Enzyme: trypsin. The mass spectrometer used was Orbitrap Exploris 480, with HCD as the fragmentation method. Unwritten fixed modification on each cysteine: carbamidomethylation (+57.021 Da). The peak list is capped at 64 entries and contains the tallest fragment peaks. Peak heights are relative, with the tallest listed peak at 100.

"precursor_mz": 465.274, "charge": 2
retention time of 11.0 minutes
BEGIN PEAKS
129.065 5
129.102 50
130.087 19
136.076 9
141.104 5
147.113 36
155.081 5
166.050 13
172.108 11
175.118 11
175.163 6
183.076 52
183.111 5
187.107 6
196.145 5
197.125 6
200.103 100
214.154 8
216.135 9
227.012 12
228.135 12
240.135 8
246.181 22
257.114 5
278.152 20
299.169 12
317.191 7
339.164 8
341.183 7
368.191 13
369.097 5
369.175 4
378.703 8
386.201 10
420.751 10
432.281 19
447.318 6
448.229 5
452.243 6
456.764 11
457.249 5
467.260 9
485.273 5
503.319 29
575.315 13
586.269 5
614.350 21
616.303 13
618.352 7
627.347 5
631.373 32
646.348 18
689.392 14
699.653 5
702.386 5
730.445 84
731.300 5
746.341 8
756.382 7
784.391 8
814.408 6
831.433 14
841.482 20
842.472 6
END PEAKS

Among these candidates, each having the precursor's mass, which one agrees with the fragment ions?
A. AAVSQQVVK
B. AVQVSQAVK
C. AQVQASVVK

The answer is C. Per candidate, the matched b and y ions number 3 for A, 5 for B and 8 for C.

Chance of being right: 0.99
Identified fragments: 129.102 is y1-H2O, 130.087 is y1-NH3, 147.113 is y1, 172.108 is a2, 183.076 is b2-NH3, 187.107 is int(SV), 200.103 is b2, 228.135 is int(QV), 246.181 is y2, 299.169 is b3, 386.201 is int(VQAS), 420.751 is y8-H2O²⁺, 432.281 is y4, 456.764 is p-NH3²⁺, 503.319 is y5, 614.350 is y6-NH3, 631.373 is y6, 730.445 is y7, 841.482 is y8-NH3